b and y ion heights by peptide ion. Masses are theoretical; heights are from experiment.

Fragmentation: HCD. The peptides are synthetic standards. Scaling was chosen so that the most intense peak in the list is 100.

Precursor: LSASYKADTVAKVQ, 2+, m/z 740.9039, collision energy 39
147.076 ... 100% = y1
201.123 ... 52% = b2
246.145 ... 70% = y2
272.160 ... 14% = b3
359.193 ... 23% = b4
374.240 ... 41% = y3
445.277 ... 20% = y4
469.235 ... 4% = b9^2+
480.280 ... 4% = y9^2+
522.256 ... 9% = b5
544.345 ... 2% = y5
605.327 ... 2% = y11^2+
645.393 ... 4% = y6
650.351 ... 11% = b6
667.869 ... 4% = b13^2+
721.388 ... 20% = b7
760.420 ... 4% = y7
831.457 ... 8% = y8
836.415 ... 21% = b8
937.463 ... 17% = b9
959.552 ... 6% = y9
1036.531 ... 8% = b10
1107.568 ... 6% = b11
1209.647 ... 1% = y11

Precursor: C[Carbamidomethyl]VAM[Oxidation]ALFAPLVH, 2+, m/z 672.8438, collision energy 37
156.077 ... 100% = y1
255.145 ... 43% = y2
260.106 ... 49% = b2
331.143 ... 46% = b3
368.229 ... 6% = y3
465.282 ... 93% = y4
478.179 ... 9% = b4
536.319 ... 25% = y5
549.216 ... 8% = b5
662.300 ... 4% = b6
683.388 ... 18% = y6
796.472 ... 11% = y7
809.368 ... 1% = b7
867.509 ... 14% = y8
880.406 ... 3% = b8
1014.544 ... 3% = y9
1085.581 ... 5% = y10

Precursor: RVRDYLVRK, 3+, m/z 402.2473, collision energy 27
147.113 ... 5% = y1
206.643 ... 10% = b3^2+
256.177 ... 2% = b2
258.187 ... 1% = y4^2+
264.156 ... 100% = b4^2+
303.214 ... 2% = y2
339.719 ... 9% = y5^2+
345.688 ... 5% = b5^2+
412.278 ... 1% = b3
451.764 ... 12% = b7^2+
475.283 ... 1% = y7^2+
515.366 ... 11% = y4
524.817 ... 7% = y8^2+
529.815 ... 5% = b8^2+
678.430 ... 32% = y5
793.457 ... 4% = y6

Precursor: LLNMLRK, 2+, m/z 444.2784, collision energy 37
147.113 ... 4% = y1
227.175 ... 13% = b2
274.173 ... 1% = y4^2+
303.214 ... 5% = y2
331.194 ... 5% = y5^2+
341.218 ... 4% = b3
387.736 ... 4% = y6^2+
416.298 ... 12% = y3
472.259 ... 1% = b4
547.338 ... 23% = y4
661.381 ... 100% = y5
741.444 ... 1% = b6
774.465 ... 31% = y6

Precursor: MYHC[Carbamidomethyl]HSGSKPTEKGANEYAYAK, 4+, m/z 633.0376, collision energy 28
147.113 ... 31% = y1
218.150 ... 14% = y2
295.111 ... 13% = b2
432.170 ... 25% = b3
481.237 ... 17% = y13^3+
544.724 ... 30% = b9^2+
557.917 ... 16% = b15^3+
615.314 ... 26% = y5
699.993 ... 43% = y19^3+
716.979 ... 9% = b19^3+
721.352 ... 100% = y13^2+
744.356 ... 15% = y6
745.680 ... 95% = y20^3+
771.333 ... 11% = b20^3+
772.343 ... 13% = b13^2+
800.034 ... 35% = y21^3+
857.426 ... 14% = y16^2+
858.399 ... 27% = y7
986.458 ... 28% = y9
1074.965 ... 15% = b19^2+

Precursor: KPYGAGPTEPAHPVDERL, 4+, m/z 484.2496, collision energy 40
132.102 ... 5% = y1
209.126 ... 3% = y3^2+
226.155 ... 10% = b2
287.653 ... 1% = b6^2+
288.203 ... 9% = y2
316.174 ... 1% = y5^2+
345.186 ... 3% = y9^3+
364.701 ... 16% = y6^2+
386.703 ... 1% = b8^2+
417.246 ... 61% = y3
433.230 ... 25% = y7^2+
446.240 ... 8% = b4
468.749 ... 2% = y8^2+
517.275 ... 30% = y9^2+
517.277 ... 30% = b5
532.273 ... 19% = y4
574.298 ... 54% = b6
581.796 ... 2% = y10^2+
631.341 ... 12% = y5
728.394 ... 100% = y6
772.399 ... 4% = b8
773.386 ... 1% = y15^2+
865.453 ... 7% = y7
936.490 ... 3% = y8
1033.542 ... 10% = y9

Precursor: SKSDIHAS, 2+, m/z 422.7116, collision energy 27
106.050 ... 7% = y1
177.087 ... 13% = y2
216.134 ... 36% = b2
303.166 ... 3% = b3
314.146 ... 32% = y3
334.672 ... 53% = b6^2+
370.190 ... 22% = b7^2+
379.196 ... 27% = y7^2+
418.193 ... 11% = b4
427.230 ... 26% = y4
531.277 ... 13% = b5
542.257 ... 9% = y5
629.289 ... 100% = y6
668.336 ... 15% = b6

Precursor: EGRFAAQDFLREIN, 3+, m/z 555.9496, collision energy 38
133.061 ... 100% = y1
187.071 ... 1% = b2
246.145 ... 4% = y2
281.143 ... 3% = b5^2+
316.661 ... 3% = b6^2+
343.172 ... 17% = b3
375.187 ... 1% = y3
380.690 ... 1% = b7^2+
396.224 ... 1% = y6^2+
438.204 ... 4% = b8^2+
490.241 ... 8% = b4
511.738 ... 1% = b9^2+
531.289 ... 35% = y4
561.278 ... 36% = b5
632.315 ... 62% = b6
644.373 ... 54% = y5
646.331 ... 38% = b11^2+
662.338 ... 2% = y11^2+
710.852 ... 45% = b12^2+
760.374 ... 11% = b7
767.394 ... 4% = b13^2+
768.900 ... 1% = y13^2+
791.441 ... 32% = y6
875.401 ... 43% = b8
906.468 ... 33% = y7
1022.469 ... 4% = b9
1034.526 ... 3% = y8
1135.553 ... 2% = b10